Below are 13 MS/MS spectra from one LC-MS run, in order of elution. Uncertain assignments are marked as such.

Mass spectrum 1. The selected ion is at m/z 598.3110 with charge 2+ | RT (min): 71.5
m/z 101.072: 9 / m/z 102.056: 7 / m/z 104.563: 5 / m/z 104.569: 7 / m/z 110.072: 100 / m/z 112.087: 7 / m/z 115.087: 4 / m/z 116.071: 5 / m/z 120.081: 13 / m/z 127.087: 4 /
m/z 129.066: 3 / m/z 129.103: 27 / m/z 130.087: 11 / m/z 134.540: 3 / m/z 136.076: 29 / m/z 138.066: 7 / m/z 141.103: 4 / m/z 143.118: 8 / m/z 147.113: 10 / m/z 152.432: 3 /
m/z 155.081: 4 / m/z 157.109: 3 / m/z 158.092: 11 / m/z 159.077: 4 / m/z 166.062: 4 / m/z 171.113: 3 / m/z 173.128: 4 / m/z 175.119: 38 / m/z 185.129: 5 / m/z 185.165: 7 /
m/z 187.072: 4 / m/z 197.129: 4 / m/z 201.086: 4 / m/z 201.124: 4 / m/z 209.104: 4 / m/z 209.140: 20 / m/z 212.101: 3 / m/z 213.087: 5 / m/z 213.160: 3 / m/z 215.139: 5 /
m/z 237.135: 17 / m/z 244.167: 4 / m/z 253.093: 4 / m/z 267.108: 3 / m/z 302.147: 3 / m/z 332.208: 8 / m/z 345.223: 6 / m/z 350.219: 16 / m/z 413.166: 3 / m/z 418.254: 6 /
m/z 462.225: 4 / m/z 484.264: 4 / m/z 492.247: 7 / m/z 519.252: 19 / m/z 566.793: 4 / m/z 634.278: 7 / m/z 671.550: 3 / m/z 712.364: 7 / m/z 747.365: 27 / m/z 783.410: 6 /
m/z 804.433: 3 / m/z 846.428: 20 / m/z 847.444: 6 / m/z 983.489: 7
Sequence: no confident match
Some peaks fit a peptide that may have been co-isolated: LVHVLDGTGER (2+, m/z 598.33): y1 175.119, b2 213.160, b3 350.219, y5 519.252, y6 634.278, y7 747.365, y8 846.428, y9 983.489

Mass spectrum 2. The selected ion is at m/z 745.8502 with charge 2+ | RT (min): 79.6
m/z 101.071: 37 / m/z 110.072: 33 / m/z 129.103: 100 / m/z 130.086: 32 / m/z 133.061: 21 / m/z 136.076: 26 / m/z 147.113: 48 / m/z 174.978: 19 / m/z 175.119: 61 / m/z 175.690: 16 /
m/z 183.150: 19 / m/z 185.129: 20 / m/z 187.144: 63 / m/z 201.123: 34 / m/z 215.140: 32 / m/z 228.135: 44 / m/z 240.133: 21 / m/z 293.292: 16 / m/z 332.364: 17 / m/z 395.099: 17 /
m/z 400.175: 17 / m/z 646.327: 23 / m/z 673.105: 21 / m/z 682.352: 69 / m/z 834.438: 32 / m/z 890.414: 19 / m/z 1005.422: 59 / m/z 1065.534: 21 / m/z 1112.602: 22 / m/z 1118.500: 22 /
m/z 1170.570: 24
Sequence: no peptide assigned

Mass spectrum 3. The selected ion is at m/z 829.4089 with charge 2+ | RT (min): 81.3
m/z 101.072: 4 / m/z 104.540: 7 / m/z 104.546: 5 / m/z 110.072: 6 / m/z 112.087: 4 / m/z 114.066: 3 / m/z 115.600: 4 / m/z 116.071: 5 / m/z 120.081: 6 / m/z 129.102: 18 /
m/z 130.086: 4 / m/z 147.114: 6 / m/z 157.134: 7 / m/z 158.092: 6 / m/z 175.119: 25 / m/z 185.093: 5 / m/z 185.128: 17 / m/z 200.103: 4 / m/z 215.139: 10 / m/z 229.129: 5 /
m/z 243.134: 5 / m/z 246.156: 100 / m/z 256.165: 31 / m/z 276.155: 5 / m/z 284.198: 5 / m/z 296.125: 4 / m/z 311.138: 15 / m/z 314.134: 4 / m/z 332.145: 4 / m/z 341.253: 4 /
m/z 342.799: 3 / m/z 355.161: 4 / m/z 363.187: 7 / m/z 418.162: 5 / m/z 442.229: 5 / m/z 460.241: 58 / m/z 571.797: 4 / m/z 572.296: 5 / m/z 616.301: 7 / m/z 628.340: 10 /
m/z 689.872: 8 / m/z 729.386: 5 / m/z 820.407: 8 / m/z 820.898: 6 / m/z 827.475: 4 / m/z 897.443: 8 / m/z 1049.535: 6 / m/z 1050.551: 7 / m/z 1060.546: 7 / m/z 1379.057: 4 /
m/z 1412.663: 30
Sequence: ELTGDQERLPTGDAR
Match confidence: 0.85
Runners-up: n/a
Modified residues: none; Theoretical neutral mass: 1656.8067 Da; Bond coverage: 6 of 14; Source protein: DNA polymerase I (polA, A0ABR4REW5); Protein positions: 313-327
Peak identities:
* 175.119 = y1
* 246.156 = y2
* 616.301 = y6
* 729.386 = y7
* 571.797 = y10^2
* 243.134 = b2
* 1412.663 = b13
* 158.092 = y1-17
* 229.129 = y2-17
* 215.139 = a2
* 820.407 = precursor-18^2
* 820.898 = precursor-17^2
* 101.072 = immonium Q
* 112.087 = immonium R-17
* 572.296 = y10^2 13C

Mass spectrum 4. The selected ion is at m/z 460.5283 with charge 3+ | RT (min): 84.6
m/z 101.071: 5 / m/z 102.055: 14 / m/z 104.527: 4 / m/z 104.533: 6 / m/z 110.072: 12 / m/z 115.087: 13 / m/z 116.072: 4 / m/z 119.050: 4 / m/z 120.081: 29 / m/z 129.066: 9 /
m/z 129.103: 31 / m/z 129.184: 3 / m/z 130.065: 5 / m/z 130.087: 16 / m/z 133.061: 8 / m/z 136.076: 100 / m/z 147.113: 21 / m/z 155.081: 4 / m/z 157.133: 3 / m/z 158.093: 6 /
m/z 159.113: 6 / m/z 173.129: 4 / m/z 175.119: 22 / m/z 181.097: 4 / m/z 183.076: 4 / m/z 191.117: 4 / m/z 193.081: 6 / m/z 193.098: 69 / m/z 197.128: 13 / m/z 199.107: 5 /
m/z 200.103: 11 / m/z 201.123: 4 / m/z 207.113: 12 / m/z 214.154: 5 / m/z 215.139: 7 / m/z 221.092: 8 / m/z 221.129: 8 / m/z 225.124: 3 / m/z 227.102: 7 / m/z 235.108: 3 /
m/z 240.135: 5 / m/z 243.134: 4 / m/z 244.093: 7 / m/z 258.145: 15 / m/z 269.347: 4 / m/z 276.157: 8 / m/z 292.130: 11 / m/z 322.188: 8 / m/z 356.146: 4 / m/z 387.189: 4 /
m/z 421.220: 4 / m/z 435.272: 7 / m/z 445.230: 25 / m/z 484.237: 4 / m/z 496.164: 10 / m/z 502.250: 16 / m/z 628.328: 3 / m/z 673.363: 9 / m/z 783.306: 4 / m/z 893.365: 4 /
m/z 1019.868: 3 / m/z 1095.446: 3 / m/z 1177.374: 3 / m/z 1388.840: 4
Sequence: not identified

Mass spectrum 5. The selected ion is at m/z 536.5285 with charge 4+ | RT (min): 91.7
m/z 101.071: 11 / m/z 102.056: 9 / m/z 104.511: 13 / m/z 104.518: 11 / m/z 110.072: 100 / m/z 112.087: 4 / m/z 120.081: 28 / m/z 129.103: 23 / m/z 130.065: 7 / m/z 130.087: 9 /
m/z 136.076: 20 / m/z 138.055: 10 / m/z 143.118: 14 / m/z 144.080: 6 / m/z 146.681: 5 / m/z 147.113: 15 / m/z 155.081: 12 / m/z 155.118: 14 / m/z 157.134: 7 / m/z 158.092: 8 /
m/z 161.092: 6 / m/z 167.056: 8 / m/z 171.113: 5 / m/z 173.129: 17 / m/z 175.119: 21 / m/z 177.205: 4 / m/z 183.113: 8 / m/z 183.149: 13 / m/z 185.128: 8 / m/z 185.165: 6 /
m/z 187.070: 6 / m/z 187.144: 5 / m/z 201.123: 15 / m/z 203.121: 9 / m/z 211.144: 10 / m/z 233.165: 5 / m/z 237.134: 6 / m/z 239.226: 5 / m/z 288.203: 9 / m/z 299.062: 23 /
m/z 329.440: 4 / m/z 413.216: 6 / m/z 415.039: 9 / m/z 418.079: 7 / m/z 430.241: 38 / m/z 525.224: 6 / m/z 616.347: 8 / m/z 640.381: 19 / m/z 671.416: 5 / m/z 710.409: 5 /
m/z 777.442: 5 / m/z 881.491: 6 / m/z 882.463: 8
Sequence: LSLVHTYHPASC(+57.02)HPLPGTR
Match confidence: 0.90
Runners-up: n/a
Modified residues: carbamidomethylation on C12; Theoretical neutral mass: 2142.0793 Da; Bond coverage: 5 of 18; Source protein: Phytanoyl-CoA dioxygenase PhyH (L490_0187, A0ABR4RJH7); Protein positions: 226-244
Peak identities:
* 175.119 = y1
* 430.241 = y4
* 640.381 = y6
* 777.442 = y7
* 201.123 = b2
* 158.092 = y1-17
* 413.216 = y4-17
* 183.113 = b2-18
* 173.129 = a2
* 155.081 = internal PG
* 183.149 = internal PL-28
* 211.144 = internal PL
* 237.134 = internal VH
* 110.072 = immonium H
* 112.087 = immonium R-17
* 136.076 = immonium Y

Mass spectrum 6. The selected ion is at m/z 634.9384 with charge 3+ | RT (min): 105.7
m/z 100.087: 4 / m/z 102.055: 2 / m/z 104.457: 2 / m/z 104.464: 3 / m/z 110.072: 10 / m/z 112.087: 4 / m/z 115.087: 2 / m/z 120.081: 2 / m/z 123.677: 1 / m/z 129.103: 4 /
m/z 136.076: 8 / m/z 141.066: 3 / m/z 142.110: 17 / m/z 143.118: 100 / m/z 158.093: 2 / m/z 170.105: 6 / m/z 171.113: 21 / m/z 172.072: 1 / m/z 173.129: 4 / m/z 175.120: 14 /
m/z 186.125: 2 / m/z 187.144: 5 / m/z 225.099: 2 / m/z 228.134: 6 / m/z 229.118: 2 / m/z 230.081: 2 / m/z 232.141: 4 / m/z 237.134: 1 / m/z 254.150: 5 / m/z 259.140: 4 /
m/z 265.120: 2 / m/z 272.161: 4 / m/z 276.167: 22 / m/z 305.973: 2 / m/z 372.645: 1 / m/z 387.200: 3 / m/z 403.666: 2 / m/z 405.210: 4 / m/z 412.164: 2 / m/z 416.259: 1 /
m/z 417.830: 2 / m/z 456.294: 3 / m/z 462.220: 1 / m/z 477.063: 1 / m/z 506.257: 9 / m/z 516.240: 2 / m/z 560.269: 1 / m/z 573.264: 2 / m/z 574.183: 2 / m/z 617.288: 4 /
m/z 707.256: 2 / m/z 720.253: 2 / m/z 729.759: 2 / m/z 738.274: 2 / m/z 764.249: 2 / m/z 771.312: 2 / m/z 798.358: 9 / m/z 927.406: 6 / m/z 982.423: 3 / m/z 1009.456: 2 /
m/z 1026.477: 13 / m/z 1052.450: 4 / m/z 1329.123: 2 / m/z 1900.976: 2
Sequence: unknown

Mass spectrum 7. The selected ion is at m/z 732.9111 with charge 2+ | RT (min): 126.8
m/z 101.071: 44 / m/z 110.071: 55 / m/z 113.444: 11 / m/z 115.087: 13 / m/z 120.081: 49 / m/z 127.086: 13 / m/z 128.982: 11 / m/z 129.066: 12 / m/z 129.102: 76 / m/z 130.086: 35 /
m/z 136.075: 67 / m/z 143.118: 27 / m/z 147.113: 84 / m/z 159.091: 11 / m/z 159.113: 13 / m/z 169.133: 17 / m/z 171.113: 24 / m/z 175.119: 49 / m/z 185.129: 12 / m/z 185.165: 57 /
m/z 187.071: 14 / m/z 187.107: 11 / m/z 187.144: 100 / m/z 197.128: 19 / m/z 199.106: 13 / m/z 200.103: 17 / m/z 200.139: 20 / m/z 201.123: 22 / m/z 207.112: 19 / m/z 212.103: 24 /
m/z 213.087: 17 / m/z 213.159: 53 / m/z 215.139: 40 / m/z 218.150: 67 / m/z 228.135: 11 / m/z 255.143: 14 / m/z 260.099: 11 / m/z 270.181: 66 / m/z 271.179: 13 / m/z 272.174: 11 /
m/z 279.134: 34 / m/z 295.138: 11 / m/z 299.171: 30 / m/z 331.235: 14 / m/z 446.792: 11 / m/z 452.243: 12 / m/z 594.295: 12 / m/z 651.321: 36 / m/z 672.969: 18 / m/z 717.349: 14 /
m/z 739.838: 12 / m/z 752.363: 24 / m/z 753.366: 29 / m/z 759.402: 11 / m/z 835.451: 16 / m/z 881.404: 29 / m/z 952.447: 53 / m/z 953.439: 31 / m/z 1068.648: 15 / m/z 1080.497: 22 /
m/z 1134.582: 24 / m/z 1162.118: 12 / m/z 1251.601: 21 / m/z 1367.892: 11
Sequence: NPDAPLRADALLAK
Match confidence: 0.60
Runners-up: n/a
Peak identities:
* 147.113 = y1
* 218.150 = y2
* 331.235 = y3
* 212.103 = b2
* 835.451 = b8
* 1134.582 = b11
* 129.102 = y1-18
* 130.086 = y1-17
* 200.139 = y2-18
* 201.123 = y2-17

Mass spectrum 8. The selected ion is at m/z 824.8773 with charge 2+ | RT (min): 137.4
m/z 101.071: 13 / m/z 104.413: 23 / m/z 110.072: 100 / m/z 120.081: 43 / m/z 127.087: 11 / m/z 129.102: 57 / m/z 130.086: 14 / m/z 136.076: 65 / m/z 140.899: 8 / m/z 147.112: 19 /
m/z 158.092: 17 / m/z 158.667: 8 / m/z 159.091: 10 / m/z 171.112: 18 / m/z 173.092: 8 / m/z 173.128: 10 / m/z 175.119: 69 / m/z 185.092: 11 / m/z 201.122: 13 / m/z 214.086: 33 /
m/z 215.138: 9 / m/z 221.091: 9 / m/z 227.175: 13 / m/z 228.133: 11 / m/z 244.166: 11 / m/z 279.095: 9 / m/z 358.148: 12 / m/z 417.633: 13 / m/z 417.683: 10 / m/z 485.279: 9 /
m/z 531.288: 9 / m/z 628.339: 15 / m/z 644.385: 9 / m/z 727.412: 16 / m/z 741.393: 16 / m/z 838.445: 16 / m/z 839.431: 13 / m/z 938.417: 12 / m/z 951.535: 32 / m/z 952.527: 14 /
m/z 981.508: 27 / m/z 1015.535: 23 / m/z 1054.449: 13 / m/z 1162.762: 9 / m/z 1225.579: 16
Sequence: unassigned

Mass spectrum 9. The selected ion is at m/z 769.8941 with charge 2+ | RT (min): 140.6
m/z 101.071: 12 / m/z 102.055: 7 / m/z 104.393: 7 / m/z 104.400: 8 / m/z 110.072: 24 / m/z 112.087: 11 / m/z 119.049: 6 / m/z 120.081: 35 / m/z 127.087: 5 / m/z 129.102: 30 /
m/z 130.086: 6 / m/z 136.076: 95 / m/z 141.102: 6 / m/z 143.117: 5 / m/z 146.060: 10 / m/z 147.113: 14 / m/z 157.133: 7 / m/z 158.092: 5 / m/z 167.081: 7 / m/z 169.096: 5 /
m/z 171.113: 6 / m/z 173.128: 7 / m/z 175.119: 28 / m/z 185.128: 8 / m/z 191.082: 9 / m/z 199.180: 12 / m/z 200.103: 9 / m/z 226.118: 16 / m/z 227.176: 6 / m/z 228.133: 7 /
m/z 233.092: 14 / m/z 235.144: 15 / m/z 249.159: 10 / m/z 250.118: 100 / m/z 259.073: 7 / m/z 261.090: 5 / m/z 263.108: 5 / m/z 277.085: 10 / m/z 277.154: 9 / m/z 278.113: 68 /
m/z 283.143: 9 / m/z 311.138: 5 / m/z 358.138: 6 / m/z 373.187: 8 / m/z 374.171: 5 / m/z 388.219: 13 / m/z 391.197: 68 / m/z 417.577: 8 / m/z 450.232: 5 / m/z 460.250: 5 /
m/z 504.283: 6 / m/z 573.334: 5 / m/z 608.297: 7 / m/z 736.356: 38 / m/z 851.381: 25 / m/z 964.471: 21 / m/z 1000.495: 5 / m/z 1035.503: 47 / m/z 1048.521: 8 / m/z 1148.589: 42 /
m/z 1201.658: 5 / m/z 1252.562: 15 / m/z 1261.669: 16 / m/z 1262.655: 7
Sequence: none found

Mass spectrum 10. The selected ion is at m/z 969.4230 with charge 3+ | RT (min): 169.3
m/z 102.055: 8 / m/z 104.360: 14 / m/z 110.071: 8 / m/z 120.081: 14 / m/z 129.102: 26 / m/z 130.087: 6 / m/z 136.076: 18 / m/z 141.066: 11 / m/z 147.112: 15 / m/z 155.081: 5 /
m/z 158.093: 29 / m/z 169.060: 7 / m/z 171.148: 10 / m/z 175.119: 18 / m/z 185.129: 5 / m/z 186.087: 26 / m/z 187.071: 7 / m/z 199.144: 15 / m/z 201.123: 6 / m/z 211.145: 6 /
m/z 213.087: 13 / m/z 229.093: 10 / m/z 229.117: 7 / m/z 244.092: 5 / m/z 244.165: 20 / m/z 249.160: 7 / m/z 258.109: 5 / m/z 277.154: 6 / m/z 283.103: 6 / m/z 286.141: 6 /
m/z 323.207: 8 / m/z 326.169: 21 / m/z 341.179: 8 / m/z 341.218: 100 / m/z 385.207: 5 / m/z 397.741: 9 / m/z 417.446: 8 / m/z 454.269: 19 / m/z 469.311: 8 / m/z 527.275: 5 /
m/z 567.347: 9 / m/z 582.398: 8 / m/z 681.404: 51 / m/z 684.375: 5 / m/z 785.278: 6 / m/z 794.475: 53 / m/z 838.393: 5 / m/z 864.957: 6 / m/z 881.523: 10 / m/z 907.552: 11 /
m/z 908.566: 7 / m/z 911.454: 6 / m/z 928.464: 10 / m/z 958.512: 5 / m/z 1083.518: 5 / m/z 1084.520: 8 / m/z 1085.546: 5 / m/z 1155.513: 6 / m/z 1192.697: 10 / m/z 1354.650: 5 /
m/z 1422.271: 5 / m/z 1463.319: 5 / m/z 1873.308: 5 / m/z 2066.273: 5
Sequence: NANNDSDAFDDSM(+15.99)DGEGEVLPDLKPPK
Match confidence: 0.90
Runners-up: n/a
Modified residues: oxidation on M13; Theoretical neutral mass: 2905.2560 Da; Bond coverage: 9 of 26; Source protein: RNA polymerase sigma factor RpoD (rpoD, A0ABR4RCI5); Protein positions: 67-93
Peak identities:
* 147.112 = y1
* 244.165 = y2
* 341.218 = y3
* 469.311 = y4
* 582.398 = y5
* 794.475 = y7
* 397.741 = y7^2
* 907.552 = y8
* 1192.697 = y11
* 186.087 = b2
* 129.102 = y1-18
* 130.087 = y1-17
* 323.207 = y3-18
* 169.060 = b2-17
* 283.103 = b3-17
* 158.093 = a2
* 187.071 = internal DA
* 201.123 = internal EV-28
* 211.145 = internal LP
* 213.087 = internal PD
* 229.093 = internal NN
* 229.117 = internal EV
* 244.092 = internal GEG
* 286.141 = internal GEV
* 326.169 = internal LPD
* 454.269 = internal PDLK
* 102.055 = immonium E
* 120.081 = immonium F

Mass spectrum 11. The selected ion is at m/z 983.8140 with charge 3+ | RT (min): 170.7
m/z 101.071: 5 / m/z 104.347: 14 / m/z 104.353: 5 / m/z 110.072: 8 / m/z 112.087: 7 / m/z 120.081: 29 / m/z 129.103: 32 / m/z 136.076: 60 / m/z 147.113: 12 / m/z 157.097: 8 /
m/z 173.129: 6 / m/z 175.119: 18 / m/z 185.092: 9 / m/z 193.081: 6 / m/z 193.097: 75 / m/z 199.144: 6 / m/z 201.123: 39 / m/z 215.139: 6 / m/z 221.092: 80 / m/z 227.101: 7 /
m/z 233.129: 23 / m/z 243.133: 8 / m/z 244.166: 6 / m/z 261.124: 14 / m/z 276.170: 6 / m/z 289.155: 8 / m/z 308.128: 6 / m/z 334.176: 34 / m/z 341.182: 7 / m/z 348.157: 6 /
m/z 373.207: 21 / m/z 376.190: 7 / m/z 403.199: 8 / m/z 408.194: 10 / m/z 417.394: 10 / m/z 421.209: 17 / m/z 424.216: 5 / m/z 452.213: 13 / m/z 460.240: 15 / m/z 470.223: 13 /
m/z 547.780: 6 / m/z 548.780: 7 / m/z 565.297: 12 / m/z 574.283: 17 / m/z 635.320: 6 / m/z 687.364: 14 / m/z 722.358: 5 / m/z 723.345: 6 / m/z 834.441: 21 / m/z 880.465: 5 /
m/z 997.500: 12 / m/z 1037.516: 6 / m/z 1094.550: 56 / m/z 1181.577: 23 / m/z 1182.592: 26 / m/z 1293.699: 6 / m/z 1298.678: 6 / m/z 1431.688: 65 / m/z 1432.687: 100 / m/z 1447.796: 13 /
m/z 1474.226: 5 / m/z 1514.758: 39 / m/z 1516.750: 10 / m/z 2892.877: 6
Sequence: none found

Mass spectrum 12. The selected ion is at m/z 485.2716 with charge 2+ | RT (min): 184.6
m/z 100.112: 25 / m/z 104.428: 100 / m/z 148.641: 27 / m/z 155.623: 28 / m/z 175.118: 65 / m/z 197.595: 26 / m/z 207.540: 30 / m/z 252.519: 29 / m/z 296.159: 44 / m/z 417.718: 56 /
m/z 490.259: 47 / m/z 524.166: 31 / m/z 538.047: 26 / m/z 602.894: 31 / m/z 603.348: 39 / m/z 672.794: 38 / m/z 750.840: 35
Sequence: (-17.03)-QALALSIDR
Match confidence: 0.85
Runners-up: n/a
Modified residues: cyclisation to pyroglutamate on the N-terminus; Theoretical neutral mass: 968.5291 Da; Bond coverage: 4 of 8; Source protein: ABC transporter, substrate-binding protein, family 5 (L490_2316, A0ABR4RG66); Protein positions: 290-298
Peak identities:
* 175.118 = y1
* 490.259 = y4
* 603.348 = y5
* 296.159 = b3

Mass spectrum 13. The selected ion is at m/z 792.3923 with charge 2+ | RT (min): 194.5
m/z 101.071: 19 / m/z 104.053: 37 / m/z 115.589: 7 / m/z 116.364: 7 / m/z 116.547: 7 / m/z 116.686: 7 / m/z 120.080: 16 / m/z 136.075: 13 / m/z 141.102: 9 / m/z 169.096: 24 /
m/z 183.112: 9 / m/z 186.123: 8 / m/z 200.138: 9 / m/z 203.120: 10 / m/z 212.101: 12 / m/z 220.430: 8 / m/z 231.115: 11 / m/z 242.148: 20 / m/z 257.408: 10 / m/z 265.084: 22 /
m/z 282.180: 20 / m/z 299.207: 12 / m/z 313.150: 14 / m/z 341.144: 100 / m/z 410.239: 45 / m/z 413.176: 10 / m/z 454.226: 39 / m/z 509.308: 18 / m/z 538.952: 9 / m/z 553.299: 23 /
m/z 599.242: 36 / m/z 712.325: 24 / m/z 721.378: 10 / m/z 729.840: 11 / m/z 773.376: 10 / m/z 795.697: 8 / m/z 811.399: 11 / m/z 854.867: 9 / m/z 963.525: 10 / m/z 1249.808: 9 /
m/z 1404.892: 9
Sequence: not identified

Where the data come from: Sample species: Bordetella bronchiseptica. French press lysis; ultracentrifugation into soluble and insoluble fractions; short SDS-PAGE stacking, one gel slice per sample, in-gel trypsin digestion; nanoLC C18 500 mm, 170 min gradient; Q Exactive HCD top-15 DDA. Conditions of this sample: material: cells; medium: Stainer-Scholte medium. Peptides were generated by digestion with trypsin. Spectra from Q Exactive.